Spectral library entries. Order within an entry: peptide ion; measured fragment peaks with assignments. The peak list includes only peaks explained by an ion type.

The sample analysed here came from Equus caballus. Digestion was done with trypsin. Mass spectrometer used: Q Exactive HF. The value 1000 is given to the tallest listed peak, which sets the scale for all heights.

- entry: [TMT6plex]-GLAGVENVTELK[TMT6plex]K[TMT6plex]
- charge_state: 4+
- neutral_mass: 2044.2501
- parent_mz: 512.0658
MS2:
mz:226.082 | h:100 | label:internal EN-H2O
mz:230.170 | h:413 | label:cleaved tag
mz:231.097 | h:35 | label:internal TE
mz:244.092 | h:62 | label:internal EN
mz:287.191 | h:90 | label:b(1)+
mz:367.270 | h:148 | label:y(2)++
mz:372.280 | h:113 | label:a(2)+
mz:376.275 | h:253 | label:y(1)+
mz:400.275 | h:197 | label:b(2)+
mz:423.812 | h:250 | label:y(3)++
mz:443.317 | h:50 | label:a(3)+
mz:471.312 | h:300 | label:b(3)+
mz:479.328 | h:39 | label:y(4)-H2O++
mz:488.334 | h:272 | label:y(4)++
mz:500.340 | h:42 | label:a(4)+
mz:528.334 | h:1000 | label:b(4)+
mz:538.857 | h:709 | label:y(5)++
mz:588.391 | h:115 | label:y(6)++
mz:599.407 | h:231 | label:a(5)+
mz:627.402 | h:395 | label:b(5)+
mz:636.900 | h:30 | label:y(7)-NH3++
mz:645.413 | h:86 | label:y(7)++
mz:701.422 | h:46 | label:y(8)-NH3++
mz:709.934 | h:26 | label:y(8)++
mz:728.451 | h:41 | label:a(6)+
mz:756.445 | h:285 | label:b(6)+
mz:870.488 | h:208 | label:b(7)+
Estimated probability: 0.99

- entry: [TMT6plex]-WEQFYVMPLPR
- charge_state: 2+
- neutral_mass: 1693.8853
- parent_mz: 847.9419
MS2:
mz:112.087 | h:65 | label:imm. R-NH3
mz:120.081 | h:183 | label:imm. F
mz:136.076 | h:292 | label:imm. Y
mz:158.092 | h:114 | label:y(1)-NH3+
mz:159.092 | h:38 | label:imm. W
mz:175.119 | h:219 | label:y(1)+
mz:183.149 | h:121 | label:internal PL-CO
mz:211.144 | h:50 | label:internal PL
mz:230.170 | h:1000 | label:cleaved tag
mz:240.098 | h:37 | label:internal EQ-H2O
mz:255.145 | h:569 | label:y(2)-NH3+
mz:258.108 | h:46 | label:internal EQ
mz:272.171 | h:220 | label:y(2)+
mz:283.144 | h:34 | label:internal FY-CO
mz:311.139 | h:53 | label:internal FY
mz:342.184 | h:57 | label:internal MPL
mz:387.166 | h:58 | label:internal EQF-H2O
mz:388.254 | h:148 | label:a(1)+
mz:405.176 | h:36 | label:internal EQF
mz:416.249 | h:201 | label:b(1)+
mz:439.197 | h:40 | label:internal QFY
mz:465.281 | h:58 | label:y(4)-NH3+
mz:482.308 | h:192 | label:y(4)+
mz:517.297 | h:88 | label:a(2)+
mz:545.292 | h:233 | label:b(2)+
mz:596.321 | h:37 | label:y(5)-NH3+
mz:613.349 | h:84 | label:y(5)+
mz:645.355 | h:56 | label:a(3)+
mz:673.350 | h:285 | label:b(3)+
mz:712.417 | h:58 | label:y(6)+
mz:792.424 | h:94 | label:a(4)+
mz:820.418 | h:381 | label:b(4)+
mz:875.480 | h:83 | label:y(7)+
mz:955.490 | h:139 | label:a(5)+
mz:983.482 | h:365 | label:b(5)+
mz:1022.548 | h:79 | label:y(8)+
mz:1054.554 | h:40 | label:a(6)+
mz:1082.550 | h:236 | label:b(6)+
mz:1133.584 | h:36 | label:y(9)-NH3+
mz:1150.607 | h:117 | label:y(9)+
mz:1213.591 | h:93 | label:b(7)+
mz:1279.649 | h:114 | label:y(10)+
Estimated probability: 0.99